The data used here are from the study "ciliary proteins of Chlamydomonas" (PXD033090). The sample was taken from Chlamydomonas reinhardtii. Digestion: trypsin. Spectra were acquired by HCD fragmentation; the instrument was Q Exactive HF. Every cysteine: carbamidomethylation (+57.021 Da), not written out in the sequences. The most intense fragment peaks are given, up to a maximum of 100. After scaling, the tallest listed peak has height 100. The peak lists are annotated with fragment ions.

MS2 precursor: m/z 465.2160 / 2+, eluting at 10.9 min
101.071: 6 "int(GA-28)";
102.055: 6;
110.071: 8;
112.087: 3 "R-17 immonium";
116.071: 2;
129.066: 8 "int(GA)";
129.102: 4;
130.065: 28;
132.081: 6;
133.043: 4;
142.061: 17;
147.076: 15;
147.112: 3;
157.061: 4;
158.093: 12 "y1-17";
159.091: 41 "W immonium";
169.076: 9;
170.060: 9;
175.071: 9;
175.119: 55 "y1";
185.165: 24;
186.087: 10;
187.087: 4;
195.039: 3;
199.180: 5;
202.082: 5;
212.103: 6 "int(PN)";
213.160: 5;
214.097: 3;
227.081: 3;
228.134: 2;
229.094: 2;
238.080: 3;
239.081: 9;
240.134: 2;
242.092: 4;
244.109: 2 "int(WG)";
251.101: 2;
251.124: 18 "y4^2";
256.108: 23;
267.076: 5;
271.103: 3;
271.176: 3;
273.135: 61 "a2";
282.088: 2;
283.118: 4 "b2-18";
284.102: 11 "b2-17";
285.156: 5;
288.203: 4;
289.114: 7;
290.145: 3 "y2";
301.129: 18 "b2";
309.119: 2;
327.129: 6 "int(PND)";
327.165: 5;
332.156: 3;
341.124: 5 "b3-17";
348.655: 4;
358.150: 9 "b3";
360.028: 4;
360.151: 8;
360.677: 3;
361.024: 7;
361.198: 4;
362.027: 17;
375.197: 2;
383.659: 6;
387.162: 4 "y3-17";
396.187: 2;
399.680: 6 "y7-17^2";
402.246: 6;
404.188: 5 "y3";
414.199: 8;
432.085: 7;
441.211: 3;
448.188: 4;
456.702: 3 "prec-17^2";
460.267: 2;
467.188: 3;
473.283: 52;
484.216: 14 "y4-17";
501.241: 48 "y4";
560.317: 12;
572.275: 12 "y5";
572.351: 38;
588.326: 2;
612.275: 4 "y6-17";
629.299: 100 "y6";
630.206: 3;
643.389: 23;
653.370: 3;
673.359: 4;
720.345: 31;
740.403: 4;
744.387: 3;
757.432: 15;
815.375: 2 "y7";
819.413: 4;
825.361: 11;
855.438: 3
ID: NWGAPNDR, probability 99%
Modified residues: none
Elemental formula: C39H56N14O13
Calculated monoisotopic mass: 928.4151 Da
Precursor error: +2.5 ppm
Explained intensity: 45%
Backbone bonds with an ion: 7 of 7
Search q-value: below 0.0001
From protein: Uncharacterized protein (CHLRE_03g152250v5, A0A2K3DVS0)
Order not fixed by the main ion series: none